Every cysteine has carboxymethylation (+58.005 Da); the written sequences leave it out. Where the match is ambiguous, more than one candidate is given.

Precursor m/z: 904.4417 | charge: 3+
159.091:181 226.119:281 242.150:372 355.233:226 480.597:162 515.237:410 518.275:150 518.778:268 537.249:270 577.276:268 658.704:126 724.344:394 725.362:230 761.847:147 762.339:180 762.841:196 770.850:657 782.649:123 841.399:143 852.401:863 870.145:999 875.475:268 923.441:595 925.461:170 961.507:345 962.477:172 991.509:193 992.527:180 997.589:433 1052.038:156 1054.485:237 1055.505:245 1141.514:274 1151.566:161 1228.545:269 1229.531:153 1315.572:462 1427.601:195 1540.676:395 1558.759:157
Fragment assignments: 577.28 y4 | 724.34 y5 +F | 852.40 y7 +GA | 923.44 y8 +A | 1054.49 y9 +M | 1141.51 y10 +S | 1228.55 y11 +S | 1315.57 y12 +S | 1540.68 y14 +PQ | 770.85 y14 2+ | 242.15 b2 +IQ | 355.23 b3 +I | 961.51 b9 | 761.85 y14-H2O 2+ | 762.34 y14-NH3 2+ | 226.12 internal PQ | 159.09 imm(W) | 762.84 y14-NH3 2+ isotope
Proposed sequence: IQIVSFSGEPLPQSSSMAGAFSWER, firm
Matched intensity: 54%
Cleavages seen: 12 of 24
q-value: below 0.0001

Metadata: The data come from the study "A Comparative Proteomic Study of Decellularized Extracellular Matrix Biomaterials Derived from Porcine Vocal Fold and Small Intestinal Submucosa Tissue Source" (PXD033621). The sample was prepared from Sus scrofa. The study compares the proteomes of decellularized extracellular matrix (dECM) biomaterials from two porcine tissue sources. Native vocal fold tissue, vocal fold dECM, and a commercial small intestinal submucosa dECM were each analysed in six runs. The sample: material: vocal fold; treatment: native (not decellularized). The enzyme used for digestion was trypsin. MS instrument: Orbitrap Fusion.